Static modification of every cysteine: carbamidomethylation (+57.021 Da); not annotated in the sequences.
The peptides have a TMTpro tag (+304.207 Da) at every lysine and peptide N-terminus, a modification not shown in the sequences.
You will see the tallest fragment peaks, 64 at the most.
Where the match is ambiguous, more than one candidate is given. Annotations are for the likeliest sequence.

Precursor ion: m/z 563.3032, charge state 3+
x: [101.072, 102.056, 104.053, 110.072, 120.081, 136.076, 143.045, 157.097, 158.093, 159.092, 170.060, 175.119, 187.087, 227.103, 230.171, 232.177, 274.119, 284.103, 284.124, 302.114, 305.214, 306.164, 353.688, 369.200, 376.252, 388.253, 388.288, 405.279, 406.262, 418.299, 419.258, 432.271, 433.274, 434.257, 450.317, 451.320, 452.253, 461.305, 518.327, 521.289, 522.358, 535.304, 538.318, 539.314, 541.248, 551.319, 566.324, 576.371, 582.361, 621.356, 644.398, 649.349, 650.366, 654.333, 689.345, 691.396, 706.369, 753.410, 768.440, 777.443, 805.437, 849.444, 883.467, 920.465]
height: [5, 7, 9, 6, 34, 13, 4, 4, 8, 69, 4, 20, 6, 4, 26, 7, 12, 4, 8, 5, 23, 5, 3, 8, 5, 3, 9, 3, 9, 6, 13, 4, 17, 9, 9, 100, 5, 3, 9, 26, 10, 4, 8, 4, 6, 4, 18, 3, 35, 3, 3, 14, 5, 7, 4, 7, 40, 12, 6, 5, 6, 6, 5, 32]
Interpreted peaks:
451.320: y1 +K
582.361: y2 +M
768.440: y3 +W
883.467: y4 +D
406.262: b1 +T
521.289: b2 +D
649.349: b3 +Q
706.369: b4 +G
805.437: b5 +V
920.465: b6 +D
689.345: b4-17
621.356: a3
777.443: a5
157.097: int(GV)
274.119: int(DW-28)
302.114: int(DW)
101.072: imm(Q)
104.053: imm(M)
159.092: imm(W)
305.214: intact tag
Possible identities:
1) TDQGVDWMK - 99%
PTMs: only the fixed ones
Chemical formula: C62[13C]14H120N14[15N]4O22S
Calculated mass: 1686.8896 Da
Mass error: -1.1 ppm
Stretches of unproven order: none

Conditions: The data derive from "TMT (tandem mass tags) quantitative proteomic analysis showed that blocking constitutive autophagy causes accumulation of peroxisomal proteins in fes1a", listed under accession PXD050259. organism=Arabidopsis thaliana. Conditions of this sample: material: seedlings; medium: MS solid medium. Proteolytic enzyme: trypsin. Precursors were fragmented using HCD; instrument: Q Exactive HF.